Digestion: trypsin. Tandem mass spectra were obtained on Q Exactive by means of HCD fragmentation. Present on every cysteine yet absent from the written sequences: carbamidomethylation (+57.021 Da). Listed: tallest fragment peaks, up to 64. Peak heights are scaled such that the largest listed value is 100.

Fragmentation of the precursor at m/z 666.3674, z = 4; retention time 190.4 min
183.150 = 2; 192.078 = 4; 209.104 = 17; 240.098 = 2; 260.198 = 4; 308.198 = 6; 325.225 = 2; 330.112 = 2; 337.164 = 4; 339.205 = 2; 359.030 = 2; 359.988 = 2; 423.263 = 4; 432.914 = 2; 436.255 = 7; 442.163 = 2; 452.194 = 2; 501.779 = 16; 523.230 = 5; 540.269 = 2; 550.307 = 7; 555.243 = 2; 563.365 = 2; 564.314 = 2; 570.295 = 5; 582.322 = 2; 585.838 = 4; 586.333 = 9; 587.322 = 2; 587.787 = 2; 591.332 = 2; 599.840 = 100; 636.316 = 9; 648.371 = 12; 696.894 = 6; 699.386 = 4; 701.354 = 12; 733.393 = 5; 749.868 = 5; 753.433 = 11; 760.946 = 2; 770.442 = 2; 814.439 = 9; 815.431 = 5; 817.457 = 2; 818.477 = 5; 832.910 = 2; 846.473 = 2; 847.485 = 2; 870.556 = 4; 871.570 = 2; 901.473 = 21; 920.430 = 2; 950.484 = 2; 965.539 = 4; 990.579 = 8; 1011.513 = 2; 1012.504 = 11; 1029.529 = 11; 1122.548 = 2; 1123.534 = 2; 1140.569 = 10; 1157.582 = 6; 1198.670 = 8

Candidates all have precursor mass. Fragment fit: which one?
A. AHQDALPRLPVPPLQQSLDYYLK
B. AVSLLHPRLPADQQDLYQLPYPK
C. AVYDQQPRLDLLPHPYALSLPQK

Option A.

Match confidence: very high
What each peak is: 260.20 [y2] | 423.26 [y3] | 586.33 [y4] | 701.35 [y5] | 814.44 [y6] | 901.47 [y7] | 1029.53 [y8] | 1157.58 [y9] | 965.54 [y16(2+)] | 209.10 [b2] | 337.16 [b3] | 452.19 [b4] | 523.23 [b5] | 636.32 [b6] | 501.78 [b9(2+)] | 550.31 [b10(2+)] | 1198.67 [b11] | 599.84 [b11(2+)] | 648.37 [b12(2+)] | 696.89 [b13(2+)] | 753.43 [b14(2+)] | 817.46 [b15(2+)] | 1011.51 [y8-H2O] | 1012.50 [y8-NH3] | 1140.57 [y9-NH3] | 570.30 [y9-H2O(2+)] | 591.33 [b11-NH3(2+)] | 308.20 [int(PPL)] | 339.21 [int(PLQ)] | 436.26 [int(PPLQ)] | 442.16 [int(DYY)] | 563.37 [int(PRLPV)] | 564.31 [int(PPLQQ)]